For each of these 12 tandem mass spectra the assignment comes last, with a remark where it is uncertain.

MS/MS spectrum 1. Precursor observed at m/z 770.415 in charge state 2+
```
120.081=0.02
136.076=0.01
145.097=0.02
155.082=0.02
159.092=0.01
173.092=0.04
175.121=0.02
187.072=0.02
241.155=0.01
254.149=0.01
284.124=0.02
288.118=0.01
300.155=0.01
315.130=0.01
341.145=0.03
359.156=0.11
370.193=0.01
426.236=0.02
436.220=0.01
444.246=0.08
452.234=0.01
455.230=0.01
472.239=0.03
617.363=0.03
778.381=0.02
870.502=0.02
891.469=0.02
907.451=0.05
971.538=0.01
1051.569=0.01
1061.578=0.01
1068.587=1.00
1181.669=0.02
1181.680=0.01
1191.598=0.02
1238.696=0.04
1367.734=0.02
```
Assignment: ATEGIPK[Biotin]SEILR
Confidence in the match: fairly confident, 90%
Other possibilities: n/a
Modifications: biotinylation on K7; Molecular formula: C67H114N18O21S; Calculated monoisotopic mass: 1538.8127 Da; Stretches of unproven order: A1-T2, S8-L11
Fragment matches: y7 at 1068.587 | b4 at 359.156 | a5 at 444.246 | b2 at 173.092 | y9 at 1238.696 | b4-H2O at 341.145 | b5 at 472.239 | y5 at 617.363 | b3-H2O at 284.124 | internal EG at 187.072 | y10 at 1367.734 | b2-H2O at 155.082 | y1 at 175.121 | y8 at 1181.669 | a2 at 145.097 | internal TEG at 288.118 | y7-NH3 at 1051.569 | y6 at 971.538 | internal EGI at 300.155 | internal PK[Biotin] at 452.234

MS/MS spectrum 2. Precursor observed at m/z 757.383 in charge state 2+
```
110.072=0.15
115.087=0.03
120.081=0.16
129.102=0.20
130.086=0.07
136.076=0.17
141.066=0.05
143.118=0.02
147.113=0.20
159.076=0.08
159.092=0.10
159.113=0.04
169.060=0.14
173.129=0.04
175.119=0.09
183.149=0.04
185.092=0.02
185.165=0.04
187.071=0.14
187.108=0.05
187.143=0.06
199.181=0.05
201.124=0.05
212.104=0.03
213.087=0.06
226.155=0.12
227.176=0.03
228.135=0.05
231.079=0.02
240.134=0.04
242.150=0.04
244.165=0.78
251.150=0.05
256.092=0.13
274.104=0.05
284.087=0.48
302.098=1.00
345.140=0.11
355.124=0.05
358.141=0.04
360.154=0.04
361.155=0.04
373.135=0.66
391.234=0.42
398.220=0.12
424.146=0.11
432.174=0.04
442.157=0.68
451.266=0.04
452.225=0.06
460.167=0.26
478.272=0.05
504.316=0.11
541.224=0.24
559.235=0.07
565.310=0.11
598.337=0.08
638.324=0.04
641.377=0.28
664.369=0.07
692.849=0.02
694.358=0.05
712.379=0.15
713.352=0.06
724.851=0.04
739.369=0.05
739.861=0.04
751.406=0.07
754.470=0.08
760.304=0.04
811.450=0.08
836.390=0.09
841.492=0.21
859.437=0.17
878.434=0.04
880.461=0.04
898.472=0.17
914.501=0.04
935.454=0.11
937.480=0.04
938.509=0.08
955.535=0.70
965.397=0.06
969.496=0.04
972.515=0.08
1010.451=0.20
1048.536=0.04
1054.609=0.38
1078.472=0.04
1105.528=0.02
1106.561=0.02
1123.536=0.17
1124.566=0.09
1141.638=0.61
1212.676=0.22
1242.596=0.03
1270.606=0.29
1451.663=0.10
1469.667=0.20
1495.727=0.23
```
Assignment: [Formyl]-GTDASVNSIHLFPK
Confidence in the match: fairly confident, 85%
Other possibilities: something else - doubtful, 15%
Modifications: formylation on the N-terminus; Molecular formula: C67H104N18O22; Calculated monoisotopic mass: 1512.7573 Da; Stretches of unproven order: G1-T2
Fragment matches: b3 at 302.098 | y2 at 244.165 | y8 at 955.535 | b5-H2O at 442.157 | b4 at 373.135 | y10 at 1141.638 | b3-H2O at 284.087 | y3 at 391.234 | y9 at 1054.609 | b12 at 1270.606 | y5 at 641.377 | b5 at 460.167 | b6-H2O at 541.224 | y11 at 1212.676 | y7 at 841.492 | b10 at 1010.451 | y1 at 147.113 | y1-H2O at 129.102 | b11 at 1123.536 | immonium F at 120.081 | immonium H at 110.072 | b2 at 187.071 | b2-H2O at 169.060 | internal HLF at 398.220 | y2-H2O at 226.155 | y4 at 504.316 | a4 at 345.140 | a2 at 159.076 | y8-NH3 at 938.509 | b6 at 559.235 | y1-NH3 at 130.086 | internal NSIH at 452.225 | y8++ at 478.272 | a3 at 274.104 | b4-H2O at 355.124 | internal SV at 187.108 | internal IH at 251.150 | internal SI at 201.124 | internal SV-CO at 159.113 | internal SI-CO at 173.129 | internal SIHL at 451.266 | a5 at 432.174 | b8 at 760.304 | b11-H2O at 1105.528

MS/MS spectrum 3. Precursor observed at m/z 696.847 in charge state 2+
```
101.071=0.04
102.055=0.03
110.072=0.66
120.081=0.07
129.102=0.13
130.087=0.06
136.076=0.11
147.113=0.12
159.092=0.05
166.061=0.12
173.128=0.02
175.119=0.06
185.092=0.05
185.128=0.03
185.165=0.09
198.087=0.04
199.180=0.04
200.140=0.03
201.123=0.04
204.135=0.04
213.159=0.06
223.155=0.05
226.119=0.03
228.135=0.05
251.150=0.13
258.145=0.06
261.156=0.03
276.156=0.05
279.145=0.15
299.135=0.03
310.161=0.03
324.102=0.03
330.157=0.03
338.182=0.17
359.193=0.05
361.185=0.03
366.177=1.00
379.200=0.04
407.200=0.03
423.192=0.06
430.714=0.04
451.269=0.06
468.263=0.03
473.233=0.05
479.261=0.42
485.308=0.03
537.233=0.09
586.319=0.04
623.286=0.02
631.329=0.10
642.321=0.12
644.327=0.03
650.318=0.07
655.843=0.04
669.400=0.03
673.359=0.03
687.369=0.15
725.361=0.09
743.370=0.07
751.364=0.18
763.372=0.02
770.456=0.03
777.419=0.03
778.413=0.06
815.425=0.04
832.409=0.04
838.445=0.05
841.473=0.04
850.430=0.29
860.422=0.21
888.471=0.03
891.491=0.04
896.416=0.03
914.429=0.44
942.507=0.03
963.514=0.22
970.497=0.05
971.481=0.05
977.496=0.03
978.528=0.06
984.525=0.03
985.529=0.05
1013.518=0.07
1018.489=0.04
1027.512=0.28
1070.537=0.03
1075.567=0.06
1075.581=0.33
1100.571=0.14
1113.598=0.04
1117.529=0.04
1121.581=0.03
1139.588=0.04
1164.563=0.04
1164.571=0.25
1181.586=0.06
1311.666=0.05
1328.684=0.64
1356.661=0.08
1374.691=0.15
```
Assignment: [Formyl]-SLHLYTLNM[Oxidation]EK
Confidence in the match: leaning, 80%
Other possibilities: S[Formyl]LHLYTLNM[Oxidation]EK - doubtful, 10%
Fragment matches (first sequence): b3 at 366.177 | immonium H at 110.072 | y7 at 914.429 | b4 at 479.261 | y7-CH4SO at 850.430 | y8 at 1027.512 | y9 at 1164.571 | y8-CH4SO at 963.514 | y6 at 751.364 | a3 at 338.182 | y6-CH4SO at 687.369 | y9-CH4SO at 1100.571 | internal LH at 251.150 | y1-H2O at 129.102 | y1 at 147.113 | b5 at 642.321 | immonium Y at 136.076 | b6-H2O at 725.361 | y4 at 537.233 | y5 at 650.318 | b6 at 743.370 | y1-NH3 at 130.087 | a4 at 451.269 | y3 at 423.192 | y2-H2O at 258.145 | y2 at 276.156 | y3-CH4SO at 359.193 | b8 at 970.497 | internal LN at 228.135 | y4-CH4SO at 473.233 | internal LH-CO at 223.155 | b7-H2O at 838.445 | b9 at 1117.529 | a2 at 201.123 | y5-CH4SO at 586.319 | immonium E at 102.055 | y7-H2O at 896.416 | internal LN-CO at 200.140 | a8 at 942.507

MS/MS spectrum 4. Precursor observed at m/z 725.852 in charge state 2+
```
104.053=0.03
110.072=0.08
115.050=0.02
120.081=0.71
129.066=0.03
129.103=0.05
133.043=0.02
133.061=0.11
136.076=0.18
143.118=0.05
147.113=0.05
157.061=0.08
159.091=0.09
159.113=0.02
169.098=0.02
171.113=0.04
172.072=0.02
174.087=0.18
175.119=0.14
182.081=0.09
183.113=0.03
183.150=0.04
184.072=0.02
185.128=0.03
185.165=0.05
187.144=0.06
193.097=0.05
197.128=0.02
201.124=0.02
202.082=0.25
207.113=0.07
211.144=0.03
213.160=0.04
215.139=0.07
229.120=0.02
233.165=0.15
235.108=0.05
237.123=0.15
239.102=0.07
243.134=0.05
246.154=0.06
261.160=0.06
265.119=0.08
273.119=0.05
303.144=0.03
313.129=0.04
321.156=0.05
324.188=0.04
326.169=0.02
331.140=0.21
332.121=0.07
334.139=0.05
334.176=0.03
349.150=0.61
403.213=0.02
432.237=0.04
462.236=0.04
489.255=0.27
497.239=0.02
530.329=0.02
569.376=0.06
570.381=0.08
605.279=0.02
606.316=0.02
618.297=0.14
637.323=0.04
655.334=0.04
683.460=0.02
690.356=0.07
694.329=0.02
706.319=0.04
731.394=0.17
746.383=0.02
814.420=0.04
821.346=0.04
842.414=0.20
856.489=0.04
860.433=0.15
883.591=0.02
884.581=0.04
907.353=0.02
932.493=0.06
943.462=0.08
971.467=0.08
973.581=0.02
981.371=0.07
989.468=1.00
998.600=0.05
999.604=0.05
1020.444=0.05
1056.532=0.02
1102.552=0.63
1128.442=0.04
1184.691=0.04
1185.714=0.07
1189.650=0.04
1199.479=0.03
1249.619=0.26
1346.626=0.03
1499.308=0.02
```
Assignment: NSFIET[Formyl]LEGWAR
Confidence in the match: fairly confident, 90%
Other possibilities: n/a
Modifications: formylation on T6; Molecular formula: C65H95N17O21; Calculated monoisotopic mass: 1449.6888 Da; Stretches of unproven order: N1-S2
Fragment matches: y8 at 989.468 | immonium F at 120.081 | y9 at 1102.552 | b3 at 349.150 | y4 at 489.255 | y10 at 1249.619 | b2 at 202.082 | b3-H2O at 331.140 | y7-H2O at 842.414 | a2 at 174.087 | y6 at 731.394 | y7 at 860.433 | internal FI-CO at 233.165 | y1 at 175.119 | y5 at 618.297 | immonium W at 159.091 | y8-H2O at 971.467 | internal IE-CO at 215.139 | internal SF-CO at 207.113 | b3-NH3 at 332.121 | internal FI at 261.160 | y2 at 246.154 | internal SF at 235.108 | a3 at 321.156 | internal IE at 243.134 | b4 at 462.236 | y3 at 432.237 | b2-H2O at 184.072

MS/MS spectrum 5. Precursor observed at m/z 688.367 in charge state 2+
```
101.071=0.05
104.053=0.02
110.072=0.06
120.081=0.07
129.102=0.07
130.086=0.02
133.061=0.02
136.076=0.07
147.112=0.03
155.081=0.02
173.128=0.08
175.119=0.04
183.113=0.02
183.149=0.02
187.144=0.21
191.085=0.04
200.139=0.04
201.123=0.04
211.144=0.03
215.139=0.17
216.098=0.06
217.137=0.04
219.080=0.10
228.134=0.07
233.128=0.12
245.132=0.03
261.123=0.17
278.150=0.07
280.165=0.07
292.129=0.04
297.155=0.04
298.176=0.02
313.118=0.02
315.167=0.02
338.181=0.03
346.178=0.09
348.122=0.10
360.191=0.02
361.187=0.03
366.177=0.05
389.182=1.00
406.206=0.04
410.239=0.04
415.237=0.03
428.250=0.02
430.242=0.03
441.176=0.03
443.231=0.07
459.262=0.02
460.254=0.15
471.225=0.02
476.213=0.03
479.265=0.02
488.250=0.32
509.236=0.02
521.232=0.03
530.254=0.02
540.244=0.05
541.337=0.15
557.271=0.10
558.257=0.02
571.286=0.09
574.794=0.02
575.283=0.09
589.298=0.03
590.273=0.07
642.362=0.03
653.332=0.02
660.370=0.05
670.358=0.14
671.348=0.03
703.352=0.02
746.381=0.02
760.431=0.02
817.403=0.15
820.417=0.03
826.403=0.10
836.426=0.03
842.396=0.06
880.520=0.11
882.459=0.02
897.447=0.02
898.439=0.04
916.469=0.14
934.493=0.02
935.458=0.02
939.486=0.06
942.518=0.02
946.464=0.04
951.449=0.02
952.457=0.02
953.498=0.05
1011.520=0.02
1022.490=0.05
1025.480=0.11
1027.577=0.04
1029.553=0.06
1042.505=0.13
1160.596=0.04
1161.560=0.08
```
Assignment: TLMIVNIC[Carbamidomethyl]PSAR via the M+1 peak
Confidence in the match: confident, 99%
Other possibilities: n/a
Modifications: carbamidomethylation on C8; Molecular formula: C58H103N17O17S2; Calculated monoisotopic mass: 1373.7159 Da; Stretches of unproven order: T1-L2, P9-A11
Fragment matches: a2 at 187.144 | b2 at 215.139 | y7 at 817.403 | y8 at 916.469 | b3 at 346.178 | y5 at 590.273 | y9 at 1029.553 | y1 at 175.119 | y10 at 1160.596 | y4 at 430.242 | y6 at 703.352 | immonium M at 104.053 | b4 at 459.262

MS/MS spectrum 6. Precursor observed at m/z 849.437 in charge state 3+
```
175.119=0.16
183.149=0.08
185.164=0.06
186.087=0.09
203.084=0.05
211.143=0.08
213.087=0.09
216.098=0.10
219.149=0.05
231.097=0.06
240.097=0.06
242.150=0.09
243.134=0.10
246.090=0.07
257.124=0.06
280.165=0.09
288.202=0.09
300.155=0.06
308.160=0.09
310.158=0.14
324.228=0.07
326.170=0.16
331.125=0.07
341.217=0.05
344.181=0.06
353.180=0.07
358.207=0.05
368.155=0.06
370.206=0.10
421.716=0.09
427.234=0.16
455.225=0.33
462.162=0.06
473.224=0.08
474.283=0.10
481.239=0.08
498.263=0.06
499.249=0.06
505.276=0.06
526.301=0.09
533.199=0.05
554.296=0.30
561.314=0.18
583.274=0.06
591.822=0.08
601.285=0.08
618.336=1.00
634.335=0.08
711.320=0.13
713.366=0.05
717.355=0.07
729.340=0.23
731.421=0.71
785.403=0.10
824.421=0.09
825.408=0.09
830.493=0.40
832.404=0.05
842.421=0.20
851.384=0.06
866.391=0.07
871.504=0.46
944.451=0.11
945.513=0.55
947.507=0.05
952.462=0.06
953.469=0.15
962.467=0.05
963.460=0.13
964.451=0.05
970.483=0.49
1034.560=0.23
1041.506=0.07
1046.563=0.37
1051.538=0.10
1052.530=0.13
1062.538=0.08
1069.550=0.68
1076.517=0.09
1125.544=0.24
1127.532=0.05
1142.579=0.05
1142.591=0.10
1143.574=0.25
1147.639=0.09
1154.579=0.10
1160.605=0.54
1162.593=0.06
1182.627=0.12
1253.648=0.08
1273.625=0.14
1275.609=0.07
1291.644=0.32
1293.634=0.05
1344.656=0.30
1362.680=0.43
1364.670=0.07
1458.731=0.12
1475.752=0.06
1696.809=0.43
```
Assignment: ETLEQQLQVIAMNTDVLGSWIR via the M+2 peak
Confidence in the match: confident, 99%
Other possibilities: n/a
Modifications: none; Molecular formula: C111H182N30O36S; Calculated monoisotopic mass: 2543.3054 Da; Stretches of unproven order: E1-T2
Fragment matches: y5 at 618.336 | y6 at 731.421 | b9 at 1069.550 | y8 at 945.513 | y10 at 1160.605 | b8 at 970.483 | b15-H2O at 1696.809 | y12 at 1362.680 | y7 at 830.493 | y9 at 1046.563 | y11 at 1291.644 | y10-NH3 at 1143.574 | b6 at 729.340 | b7 at 842.421 | y4 at 561.314 | y1 at 175.119 | b3-H2O at 326.170 | y11-H2O at 1273.625 | b9-NH3 at 1052.530 | b10 at 1182.627 | y13-NH3 at 1458.731 | y3 at 474.283 | internal NT at 216.098 | internal LE at 243.134 | internal QQL at 370.206 | b9-H2O at 1051.538 | y10-H2O at 1142.591 | b7-H2O at 824.421 | b2-H2O at 213.087 | y2 at 288.202 | internal QL at 242.150 | b5 at 601.285 | b4 at 473.224 | internal NTD at 331.125 | internal MN at 246.090 | b5-H2O at 583.274 | internal QQ at 257.124 | internal LEQQ at 499.249 | b3 at 344.181 | b2 at 231.097 | internal MNTD at 462.162 | internal QQLQ at 498.263 | internal LQV at 341.217 | internal AM at 203.084

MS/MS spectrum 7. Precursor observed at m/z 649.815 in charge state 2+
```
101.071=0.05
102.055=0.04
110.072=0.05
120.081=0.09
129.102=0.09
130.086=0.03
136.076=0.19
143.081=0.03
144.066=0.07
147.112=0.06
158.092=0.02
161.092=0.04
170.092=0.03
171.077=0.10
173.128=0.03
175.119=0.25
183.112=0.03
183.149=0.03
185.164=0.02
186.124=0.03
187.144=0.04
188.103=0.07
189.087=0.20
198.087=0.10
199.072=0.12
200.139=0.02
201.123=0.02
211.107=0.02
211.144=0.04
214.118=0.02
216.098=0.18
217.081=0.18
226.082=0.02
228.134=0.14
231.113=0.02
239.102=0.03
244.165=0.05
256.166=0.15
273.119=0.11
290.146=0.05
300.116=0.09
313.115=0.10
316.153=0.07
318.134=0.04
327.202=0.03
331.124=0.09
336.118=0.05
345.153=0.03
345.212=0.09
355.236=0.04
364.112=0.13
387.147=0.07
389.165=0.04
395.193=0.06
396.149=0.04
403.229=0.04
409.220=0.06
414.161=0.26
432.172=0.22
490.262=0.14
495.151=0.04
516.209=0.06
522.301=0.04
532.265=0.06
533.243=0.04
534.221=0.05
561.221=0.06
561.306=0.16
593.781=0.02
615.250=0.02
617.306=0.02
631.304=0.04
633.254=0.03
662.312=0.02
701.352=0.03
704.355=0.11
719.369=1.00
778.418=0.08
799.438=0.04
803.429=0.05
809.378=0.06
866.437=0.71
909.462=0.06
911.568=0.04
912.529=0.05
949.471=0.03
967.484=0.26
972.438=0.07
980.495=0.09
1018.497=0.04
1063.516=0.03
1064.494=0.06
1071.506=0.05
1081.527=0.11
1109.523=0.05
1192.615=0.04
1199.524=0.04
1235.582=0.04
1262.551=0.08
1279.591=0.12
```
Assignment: TSEAMQQISFR via the M+1 peak
Confidence in the match: fairly confident, 90%
Other possibilities: n/a
Modifications: none; Molecular formula: C54H88N16O19S; Calculated monoisotopic mass: 1296.6132 Da; Stretches of unproven order: T1-S2, S9-F10
Fragment matches: y1 at 175.119 | b2 at 189.087 | b2-H2O at 171.077 | immonium F at 120.081 | y8 at 980.495 | b3-H2O at 300.116 | y6 at 778.418 | y7 at 909.462 | y3 at 409.220 | immonium Q at 101.071 | y9 at 1109.523 | immonium E at 102.055 | a2 at 161.092 | y4 at 522.301 | b3 at 318.134 | b4 at 389.165 | y1-NH3 at 158.092

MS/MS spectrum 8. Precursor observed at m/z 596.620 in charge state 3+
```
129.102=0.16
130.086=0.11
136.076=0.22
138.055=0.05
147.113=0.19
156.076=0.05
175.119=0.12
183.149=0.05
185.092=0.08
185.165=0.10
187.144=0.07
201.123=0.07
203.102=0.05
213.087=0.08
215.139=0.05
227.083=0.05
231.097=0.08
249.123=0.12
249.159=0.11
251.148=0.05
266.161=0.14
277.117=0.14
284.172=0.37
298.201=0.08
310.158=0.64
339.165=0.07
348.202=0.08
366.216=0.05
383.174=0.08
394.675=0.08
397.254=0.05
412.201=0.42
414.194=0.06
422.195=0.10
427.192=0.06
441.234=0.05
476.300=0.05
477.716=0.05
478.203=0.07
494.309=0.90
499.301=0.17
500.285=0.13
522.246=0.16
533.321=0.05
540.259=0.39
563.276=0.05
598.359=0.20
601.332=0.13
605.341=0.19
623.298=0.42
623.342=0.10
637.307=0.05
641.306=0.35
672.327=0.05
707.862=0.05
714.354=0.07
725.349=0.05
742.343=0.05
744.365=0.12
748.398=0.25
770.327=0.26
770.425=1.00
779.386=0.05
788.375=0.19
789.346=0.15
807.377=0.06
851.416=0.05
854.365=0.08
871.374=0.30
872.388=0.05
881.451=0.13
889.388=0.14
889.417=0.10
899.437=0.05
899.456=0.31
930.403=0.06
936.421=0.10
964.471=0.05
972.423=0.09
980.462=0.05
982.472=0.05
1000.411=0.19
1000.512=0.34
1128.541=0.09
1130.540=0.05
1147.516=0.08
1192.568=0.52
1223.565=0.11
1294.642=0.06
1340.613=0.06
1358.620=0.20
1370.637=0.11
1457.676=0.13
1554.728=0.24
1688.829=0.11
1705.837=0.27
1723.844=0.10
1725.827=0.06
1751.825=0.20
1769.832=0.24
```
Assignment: unassigned

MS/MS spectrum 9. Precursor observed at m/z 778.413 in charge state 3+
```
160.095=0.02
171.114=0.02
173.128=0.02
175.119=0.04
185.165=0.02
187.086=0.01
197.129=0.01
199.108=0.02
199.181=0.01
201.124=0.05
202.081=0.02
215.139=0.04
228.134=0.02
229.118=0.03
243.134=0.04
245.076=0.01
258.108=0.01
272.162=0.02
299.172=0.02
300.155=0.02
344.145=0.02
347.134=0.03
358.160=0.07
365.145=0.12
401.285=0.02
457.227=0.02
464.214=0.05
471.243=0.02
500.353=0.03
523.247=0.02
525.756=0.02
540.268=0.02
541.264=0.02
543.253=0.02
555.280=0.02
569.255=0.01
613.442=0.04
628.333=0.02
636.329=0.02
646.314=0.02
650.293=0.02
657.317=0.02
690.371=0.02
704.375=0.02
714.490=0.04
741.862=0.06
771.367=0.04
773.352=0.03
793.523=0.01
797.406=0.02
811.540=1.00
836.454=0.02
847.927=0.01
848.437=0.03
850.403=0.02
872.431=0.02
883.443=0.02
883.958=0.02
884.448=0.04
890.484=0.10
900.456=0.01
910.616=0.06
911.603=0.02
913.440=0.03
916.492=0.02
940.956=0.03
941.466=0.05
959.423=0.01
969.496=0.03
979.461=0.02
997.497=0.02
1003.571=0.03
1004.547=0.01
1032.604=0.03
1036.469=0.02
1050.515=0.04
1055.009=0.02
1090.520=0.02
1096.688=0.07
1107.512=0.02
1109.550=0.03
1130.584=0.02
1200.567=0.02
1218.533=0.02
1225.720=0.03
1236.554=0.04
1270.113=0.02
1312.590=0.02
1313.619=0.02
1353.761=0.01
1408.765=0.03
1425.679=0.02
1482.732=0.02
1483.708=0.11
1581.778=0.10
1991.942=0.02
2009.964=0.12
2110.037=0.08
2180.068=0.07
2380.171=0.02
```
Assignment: NSYVWSLEGAEWVPTLVILR via the M+1 peak
Confidence in the match: confident, 99%
Other possibilities: n/a
Modifications: none; Molecular formula: C110H166N26O30; Calculated monoisotopic mass: 2331.2263 Da; Stretches of unproven order: N1-S2, S6-L7
Fragment matches: y7 at 811.540 | b3 at 365.145 | y9 at 1096.688 | y8 at 910.616 | b4 at 464.214 | internal SL at 201.124 | b11 at 1236.554 | internal LE at 243.134 | y1 at 175.119 | internal TL at 215.139 | y5 at 613.442 | y6 at 714.490 | y4 at 500.353 | y10 at 1225.720 | b3-H2O at 347.134 | b2 at 202.081 | internal SL-CO at 173.128 | b10 at 1107.512 | internal PT-CO at 171.114 | internal PT at 199.108 | b11-H2O at 1218.533 | b5 at 650.293 | internal LEG at 300.155 | b8 at 979.461 | y3 at 401.285 | b9 at 1036.469 | b7 at 850.403 | internal VP at 197.129 | internal EGA at 258.108 | y7-H2O at 793.523

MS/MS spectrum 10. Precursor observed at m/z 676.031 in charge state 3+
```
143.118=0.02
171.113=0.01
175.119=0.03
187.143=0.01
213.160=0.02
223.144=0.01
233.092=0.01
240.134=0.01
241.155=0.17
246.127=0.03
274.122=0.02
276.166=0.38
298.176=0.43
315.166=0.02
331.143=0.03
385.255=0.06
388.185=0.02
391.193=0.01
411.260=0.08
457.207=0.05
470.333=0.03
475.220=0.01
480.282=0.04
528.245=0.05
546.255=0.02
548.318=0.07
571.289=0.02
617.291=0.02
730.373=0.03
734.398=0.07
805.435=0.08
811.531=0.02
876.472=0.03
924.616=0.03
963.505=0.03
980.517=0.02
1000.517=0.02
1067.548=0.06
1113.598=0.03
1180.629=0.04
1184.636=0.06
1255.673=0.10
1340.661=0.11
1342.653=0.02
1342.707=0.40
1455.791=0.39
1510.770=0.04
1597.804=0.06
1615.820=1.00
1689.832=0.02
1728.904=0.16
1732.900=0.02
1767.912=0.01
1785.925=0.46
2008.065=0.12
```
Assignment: [Formyl]-VLGLC[Carbamidomethyl]LSAALNRPLEDTR
Confidence in the match: fairly confident, 85%
Other possibilities: something else - doubtful, 15%
Modifications: formylation on the N-terminus and carbamidomethylation on C5; Molecular formula: C86H148N26O28S; Calculated monoisotopic mass: 2025.0677 Da; Stretches of unproven order: V1-L2, N11-R12, P13-E15
Fragment matches: y14 at 1615.820 | y16 at 1785.925 | b3 at 298.176 | y12 at 1342.707 | y13 at 1455.791 | y2 at 276.166 | b2 at 241.155 | y15 at 1728.904 | y11 at 1255.673 | b4 at 411.260 | y14-H2O at 1597.804 | y10 at 1184.636 | y6 at 730.373 | y9 at 1113.598 | internal LC[Carbamidomethyl]-CO at 246.127 | y1 at 175.119 | internal GLC[Carbamidomethyl] at 331.143 | b16-H2O at 1732.900 | internal LC[Carbamidomethyl] at 274.122 | internal LG-CO at 143.118 | y8 at 1000.517 | a2 at 213.160 | b5 at 571.289 | y3 at 391.193 | b2-H2O at 223.144 | internal LG at 171.113 | y16-H2O at 1767.912

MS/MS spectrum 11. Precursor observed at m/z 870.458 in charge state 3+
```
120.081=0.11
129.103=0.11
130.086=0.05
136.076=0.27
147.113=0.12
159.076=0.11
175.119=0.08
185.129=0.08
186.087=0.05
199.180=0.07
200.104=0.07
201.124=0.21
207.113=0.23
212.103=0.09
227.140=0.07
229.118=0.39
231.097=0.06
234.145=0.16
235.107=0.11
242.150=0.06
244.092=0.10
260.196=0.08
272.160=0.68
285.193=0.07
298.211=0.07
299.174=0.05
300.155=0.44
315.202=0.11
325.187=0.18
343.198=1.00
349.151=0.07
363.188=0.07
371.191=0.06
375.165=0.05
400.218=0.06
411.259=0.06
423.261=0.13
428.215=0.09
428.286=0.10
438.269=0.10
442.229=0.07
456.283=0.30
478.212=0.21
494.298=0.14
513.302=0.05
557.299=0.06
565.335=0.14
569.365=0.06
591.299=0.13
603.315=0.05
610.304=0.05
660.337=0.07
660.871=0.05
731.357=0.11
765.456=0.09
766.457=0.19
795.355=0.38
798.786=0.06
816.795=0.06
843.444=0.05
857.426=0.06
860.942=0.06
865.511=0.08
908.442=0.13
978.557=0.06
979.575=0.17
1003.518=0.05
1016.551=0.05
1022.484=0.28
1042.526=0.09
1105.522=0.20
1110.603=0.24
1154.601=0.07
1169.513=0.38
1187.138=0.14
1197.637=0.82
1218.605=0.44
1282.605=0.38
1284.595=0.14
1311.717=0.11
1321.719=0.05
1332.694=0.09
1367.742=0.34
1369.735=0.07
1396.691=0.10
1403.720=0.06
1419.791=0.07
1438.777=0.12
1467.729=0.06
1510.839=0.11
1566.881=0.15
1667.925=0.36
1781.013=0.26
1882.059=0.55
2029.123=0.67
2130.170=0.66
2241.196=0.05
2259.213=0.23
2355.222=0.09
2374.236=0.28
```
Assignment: AYNETFTLTFVSGRTVGIGAYLAR via the M+2 peak
Confidence in the match: leaning, 70%
Other possibilities: something else - doubtful, 30%
Fragment matches: y19 at 2029.123 | y20 at 2130.170 | y18 at 1882.059 | y16 at 1667.925 | immonium Y at 136.076 | y17 at 1781.013 | y21 at 2259.213 | a2 at 207.113 | y15 at 1566.881 | y22++ at 1187.138 | b2 at 235.107 | immonium F at 120.081 | y22-H2O at 2355.222 | y1 at 175.119 | y14 at 1419.791 | b3 at 349.151 | internal IGA at 242.150 | y13++ at 660.871 | internal GIGA at 299.174 | y21-H2O at 2241.196

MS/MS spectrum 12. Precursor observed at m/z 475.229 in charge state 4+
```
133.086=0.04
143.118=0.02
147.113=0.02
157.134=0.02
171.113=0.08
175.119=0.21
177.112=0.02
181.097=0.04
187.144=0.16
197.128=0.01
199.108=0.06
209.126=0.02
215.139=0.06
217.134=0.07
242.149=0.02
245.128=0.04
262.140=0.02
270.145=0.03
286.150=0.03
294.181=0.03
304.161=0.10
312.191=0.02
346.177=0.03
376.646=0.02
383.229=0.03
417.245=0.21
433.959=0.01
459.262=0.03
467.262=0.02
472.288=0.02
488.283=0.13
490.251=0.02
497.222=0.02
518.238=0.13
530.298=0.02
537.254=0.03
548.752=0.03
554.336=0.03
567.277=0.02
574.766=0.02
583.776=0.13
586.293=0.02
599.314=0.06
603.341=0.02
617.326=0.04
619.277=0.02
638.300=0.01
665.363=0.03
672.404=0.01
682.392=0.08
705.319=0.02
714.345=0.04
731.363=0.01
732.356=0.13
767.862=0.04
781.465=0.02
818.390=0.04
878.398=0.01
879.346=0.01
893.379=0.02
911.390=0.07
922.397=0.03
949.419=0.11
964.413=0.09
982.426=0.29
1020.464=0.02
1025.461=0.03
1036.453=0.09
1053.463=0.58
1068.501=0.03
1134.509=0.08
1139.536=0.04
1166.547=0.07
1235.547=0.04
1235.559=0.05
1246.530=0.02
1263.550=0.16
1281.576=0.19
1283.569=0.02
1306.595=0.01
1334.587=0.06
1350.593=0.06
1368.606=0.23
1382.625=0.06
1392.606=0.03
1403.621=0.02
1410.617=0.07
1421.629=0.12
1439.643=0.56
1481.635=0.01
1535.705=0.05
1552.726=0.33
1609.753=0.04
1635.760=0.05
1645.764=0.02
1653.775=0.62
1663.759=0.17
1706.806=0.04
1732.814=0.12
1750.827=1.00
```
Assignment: FPTLASDIAAAANEALER, carrying a calcium ion in place of two protons (+37.947 Da) at an undetermined site
Confidence in the match: fairly confident, 90%
Other possibilities: n/a
Fragment matches: y17 at 1750.827 | y16 at 1653.775 | y10 at 1053.463 | y14 at 1439.643 | y15 at 1552.726 | y9 at 982.426 | y13 at 1368.606 | y3 at 417.245 | y1 at 175.119 | y12 at 1281.576 | internal TL-CO at 187.144 | b7 at 732.356 | y11++ at 583.776 | y4 at 488.283 | y14-H2O at 1421.629 | y17-H2O at 1732.814 | y2 at 304.161 | y9-H2O at 964.413 | internal PT-CO at 171.113 | y8 at 911.390 | a2 at 217.134 | b14 at 1410.617 | y11 at 1166.547 | a14 at 1382.625 | internal PT at 199.108 | b6-H2O at 599.314 | internal TL at 215.139 | y13-H2O at 1350.593 | y15-NH3 at 1535.705 | y16-H2O at 1635.760 | b6 at 617.326 | b2 at 245.128 | y15-H2O++ at 767.862 | y16-H2O++ at 818.390 | internal PT-H2O at 181.097 | b7-H2O at 714.345 | y2-H2O at 286.150 | internal PTL-H2O at 294.181 | internal PTLA at 383.229 | b4 at 459.262 | b3 at 346.177 | b14-H2O at 1392.606 | internal PTL at 312.191 | y8-H2O at 893.379 | y11-H2O++ at 574.766 | b5 at 530.298 | y6-NH3++ at 376.646 | y3++ at 209.126 | internal TL-H2O at 197.128

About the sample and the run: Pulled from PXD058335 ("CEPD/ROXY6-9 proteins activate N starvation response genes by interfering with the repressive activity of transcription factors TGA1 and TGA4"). Sample species: Arabidopsis thaliana. Proteolysis was carried out with trypsin. Note that the instrument was Q Exactive HF. Processing: isotope clusters collapsed and converted to charge 1; other peaks left as measured.